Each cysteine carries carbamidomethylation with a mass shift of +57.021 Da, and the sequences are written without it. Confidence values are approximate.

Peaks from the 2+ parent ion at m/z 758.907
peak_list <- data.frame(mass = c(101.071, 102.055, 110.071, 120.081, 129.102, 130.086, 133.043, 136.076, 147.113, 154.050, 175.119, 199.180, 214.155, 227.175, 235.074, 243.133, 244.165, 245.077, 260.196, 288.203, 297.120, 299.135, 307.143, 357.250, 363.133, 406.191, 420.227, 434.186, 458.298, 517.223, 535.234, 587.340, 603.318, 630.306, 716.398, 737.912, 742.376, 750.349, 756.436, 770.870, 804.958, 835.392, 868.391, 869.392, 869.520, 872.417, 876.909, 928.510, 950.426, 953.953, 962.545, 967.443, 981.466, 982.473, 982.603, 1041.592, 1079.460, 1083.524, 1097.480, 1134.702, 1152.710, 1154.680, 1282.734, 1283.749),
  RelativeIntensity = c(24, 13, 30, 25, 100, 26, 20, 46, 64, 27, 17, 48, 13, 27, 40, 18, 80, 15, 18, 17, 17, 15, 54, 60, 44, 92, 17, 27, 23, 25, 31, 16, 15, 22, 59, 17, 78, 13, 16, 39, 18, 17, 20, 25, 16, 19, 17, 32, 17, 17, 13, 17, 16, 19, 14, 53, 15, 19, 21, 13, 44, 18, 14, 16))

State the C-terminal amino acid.
Lysine, i.e. K.

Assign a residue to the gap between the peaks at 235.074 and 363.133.
The distance between the peaks is 128.059, which fits the residue mass of glutamine (Q), 128.059.

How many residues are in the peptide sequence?
13 amino acid residues.

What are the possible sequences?
1. SM(+15.99)QILNNIETPLK [99%]

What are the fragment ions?
147.113: y1, 260.196: y2, 357.250: y3, 458.298: y4, 587.340: y5, 928.510: y8, 1041.592: y9, 1154.680: y10, 1282.734: y11, 235.074: b2, 363.133: b3, 129.102: y1-H2O, 130.086: y1-NH3, 299.135: b3-CH4SO, 101.071: immonium Q, 102.055: immonium E, 1283.749: y11 isotope

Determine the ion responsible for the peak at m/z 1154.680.
m/z 1154.680 is y10: the last 10 residues (ILNNIETPLK), charge 1+.

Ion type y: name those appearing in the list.
y1, y2, y3, y4, y5, y8, y9, y10 and y11.

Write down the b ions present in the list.
b2 and b3.